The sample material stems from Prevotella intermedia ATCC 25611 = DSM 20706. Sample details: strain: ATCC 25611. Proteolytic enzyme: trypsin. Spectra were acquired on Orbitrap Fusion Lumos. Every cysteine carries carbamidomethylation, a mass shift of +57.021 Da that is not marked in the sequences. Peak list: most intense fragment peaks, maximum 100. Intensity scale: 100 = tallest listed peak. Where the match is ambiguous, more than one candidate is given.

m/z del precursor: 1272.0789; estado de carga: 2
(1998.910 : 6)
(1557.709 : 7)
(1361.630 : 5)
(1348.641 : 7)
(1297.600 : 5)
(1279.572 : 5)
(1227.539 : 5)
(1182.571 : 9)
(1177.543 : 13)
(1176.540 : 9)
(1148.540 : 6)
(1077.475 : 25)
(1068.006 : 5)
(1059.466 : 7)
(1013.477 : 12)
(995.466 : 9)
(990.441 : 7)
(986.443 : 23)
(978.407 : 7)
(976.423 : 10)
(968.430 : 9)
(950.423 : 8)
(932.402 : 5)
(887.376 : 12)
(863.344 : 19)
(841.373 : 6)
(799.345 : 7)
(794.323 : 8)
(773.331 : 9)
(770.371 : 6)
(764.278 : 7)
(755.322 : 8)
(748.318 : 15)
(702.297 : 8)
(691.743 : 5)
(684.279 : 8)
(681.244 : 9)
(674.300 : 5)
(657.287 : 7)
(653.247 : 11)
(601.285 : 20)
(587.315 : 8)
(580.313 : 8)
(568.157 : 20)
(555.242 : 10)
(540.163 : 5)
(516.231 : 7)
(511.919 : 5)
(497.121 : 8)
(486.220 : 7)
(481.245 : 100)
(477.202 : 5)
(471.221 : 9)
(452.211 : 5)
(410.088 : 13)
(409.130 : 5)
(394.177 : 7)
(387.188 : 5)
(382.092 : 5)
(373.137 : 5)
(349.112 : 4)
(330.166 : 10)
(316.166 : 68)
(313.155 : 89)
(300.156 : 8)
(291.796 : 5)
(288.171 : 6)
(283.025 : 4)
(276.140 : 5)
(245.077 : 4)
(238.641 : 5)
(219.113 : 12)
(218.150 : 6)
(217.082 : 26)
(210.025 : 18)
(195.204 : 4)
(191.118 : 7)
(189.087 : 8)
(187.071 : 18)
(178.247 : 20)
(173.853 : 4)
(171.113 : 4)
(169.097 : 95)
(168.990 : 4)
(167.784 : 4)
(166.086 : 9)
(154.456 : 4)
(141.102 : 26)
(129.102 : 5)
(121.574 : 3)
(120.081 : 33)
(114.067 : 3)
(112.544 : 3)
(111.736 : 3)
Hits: {"SELGEGEANVTLDM[Oxidation]KEDEVPAFF": "99%"}
Modifications: oxidation on M14 | Error: +0.4 ppm | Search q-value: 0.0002 | Measured neutral mass: 2542.143 Da | Residues whose order the peaks leave open: S1-E2, G6-E7, T11-E18, P20-A21
Peak annotations:
m/z 120.081: Imm-F
m/z 166.086: y1
m/z 189.087: a2
m/z 217.082: b2
m/z 300.156: int ELG
m/z 313.155: y2
m/z 316.166: int PAF
m/z 330.166: b3
m/z 373.137: int GEGE
m/z 387.188: b4
m/z 477.202: int TLDM[Oxidation]
m/z 481.245: y4
m/z 516.231: b5
m/z 555.242: b6-H2O
m/z 580.313: y5
m/z 674.300: a7
m/z 684.279: b7-H2O
m/z 702.297: b7
m/z 755.322: b8-H2O
m/z 773.331: b8
m/z 887.376: b9
m/z 968.430: b10-H2O
m/z 986.443: b10
m/z 1182.571: b12-H2O
m/z 1297.600: b13-H2O
m/z 1557.709: y13
m/z 1998.910: b19-CH4SO